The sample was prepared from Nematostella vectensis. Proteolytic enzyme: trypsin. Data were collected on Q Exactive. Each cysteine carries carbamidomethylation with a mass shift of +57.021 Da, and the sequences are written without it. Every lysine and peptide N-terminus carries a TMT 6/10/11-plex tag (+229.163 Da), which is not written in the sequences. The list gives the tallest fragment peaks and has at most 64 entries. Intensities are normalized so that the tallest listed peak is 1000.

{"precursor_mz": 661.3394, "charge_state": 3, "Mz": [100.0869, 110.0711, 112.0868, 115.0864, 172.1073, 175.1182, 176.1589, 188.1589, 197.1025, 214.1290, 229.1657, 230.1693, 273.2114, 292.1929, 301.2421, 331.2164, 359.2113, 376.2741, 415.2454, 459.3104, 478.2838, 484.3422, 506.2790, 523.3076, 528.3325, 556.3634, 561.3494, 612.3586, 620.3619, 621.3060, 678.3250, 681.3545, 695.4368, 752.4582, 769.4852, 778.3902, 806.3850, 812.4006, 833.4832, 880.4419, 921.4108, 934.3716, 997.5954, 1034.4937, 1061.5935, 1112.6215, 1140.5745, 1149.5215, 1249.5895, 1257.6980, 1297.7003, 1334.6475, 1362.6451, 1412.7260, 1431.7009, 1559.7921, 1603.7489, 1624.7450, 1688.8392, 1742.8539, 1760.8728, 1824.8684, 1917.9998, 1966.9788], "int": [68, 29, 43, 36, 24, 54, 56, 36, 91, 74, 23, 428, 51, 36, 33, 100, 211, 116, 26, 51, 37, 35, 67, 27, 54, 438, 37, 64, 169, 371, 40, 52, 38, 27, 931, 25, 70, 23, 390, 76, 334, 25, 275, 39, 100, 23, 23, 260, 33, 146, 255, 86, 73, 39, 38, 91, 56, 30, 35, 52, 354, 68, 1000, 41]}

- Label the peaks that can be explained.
  y5-CH4SO+ (769.4852), y3-CH4SO+ (556.3634), tag ion (230.1693), y5+ (833.4832), b3+ (621.3060), b6+ (921.4108), y7-CH4SO+ (997.5954), b8+ (1149.5215), y10-CH4SO+ (1297.7003), b1+ (359.2113), y3+ (620.3619), y1+ (376.2741), y7+ (1061.5935), a1+ (331.2164), y12-CH4SO+ (1559.7921), a10+ (1334.6475), b10+ (1362.6451), b5+ (806.3850), b2+ (506.2790), y10++ (681.3545), y2-CH4SO+ (459.3104), imm R-NH3 (112.0868), b4+ (678.3250), b7+ (1034.4937), y11-CH4SO+ (1412.7260), a2+ (478.2838), y2+ (523.3076), a5+ (778.3902), y12++ (812.4006), y8-CH4SO+ (1112.6215)

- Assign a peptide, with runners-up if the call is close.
  EFDGQDLDGRPM[+15.9949]K
P(correct): 98%
Alternative assignments: none close